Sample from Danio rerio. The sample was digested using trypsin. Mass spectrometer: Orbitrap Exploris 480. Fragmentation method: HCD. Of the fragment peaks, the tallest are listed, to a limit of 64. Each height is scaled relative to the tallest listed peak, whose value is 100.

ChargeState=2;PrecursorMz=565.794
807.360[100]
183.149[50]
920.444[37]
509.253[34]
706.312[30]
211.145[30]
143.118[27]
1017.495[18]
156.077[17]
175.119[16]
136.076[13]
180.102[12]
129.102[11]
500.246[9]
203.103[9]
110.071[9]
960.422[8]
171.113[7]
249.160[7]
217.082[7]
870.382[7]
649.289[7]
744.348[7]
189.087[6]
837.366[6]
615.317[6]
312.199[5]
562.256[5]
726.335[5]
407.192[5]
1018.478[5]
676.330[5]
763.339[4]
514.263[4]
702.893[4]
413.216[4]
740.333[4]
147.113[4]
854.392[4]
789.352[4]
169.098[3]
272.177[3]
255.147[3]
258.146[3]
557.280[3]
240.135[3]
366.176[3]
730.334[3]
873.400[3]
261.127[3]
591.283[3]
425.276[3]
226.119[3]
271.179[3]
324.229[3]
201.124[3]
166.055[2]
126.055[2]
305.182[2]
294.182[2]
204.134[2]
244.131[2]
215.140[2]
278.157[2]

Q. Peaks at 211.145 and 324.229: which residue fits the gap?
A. Gap: 113.084 | Match: leucine or isoleucine (L/I) | Residue mass: 113.084

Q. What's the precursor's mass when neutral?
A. Taking the proton mass 1.00728 off the m/z and then multiplying by 2 gives 1129.573 Da.

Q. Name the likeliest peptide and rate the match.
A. IPITGSGNTDR - 99%

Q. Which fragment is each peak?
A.
175.12 → y1
183.15 → a2
189.09 → int(TD-CO)
211.15 → b2
215.14 → int(IT)
217.08 → int(TD)
324.23 → b3
425.28 → b4
500.25 → y10-H2O^2
509.25 → y10^2
557.28 → precursor-NH3^2
562.26 → y5
649.29 → y6
706.31 → y7
789.35 → y8-H2O
807.36 → y8
920.44 → y9
1017.50 → y10

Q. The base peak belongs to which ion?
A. mz=807.360; ion=y8; description=the last 8 residues (TGSGNTDR), charge 1+

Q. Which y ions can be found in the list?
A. y1, y5, y6, y7, y8, y9 and y10.

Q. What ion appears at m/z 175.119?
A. m/z 175.119 is assigned as y1, that is, the last residue (R), charge 1+.

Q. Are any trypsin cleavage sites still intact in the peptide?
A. There are none.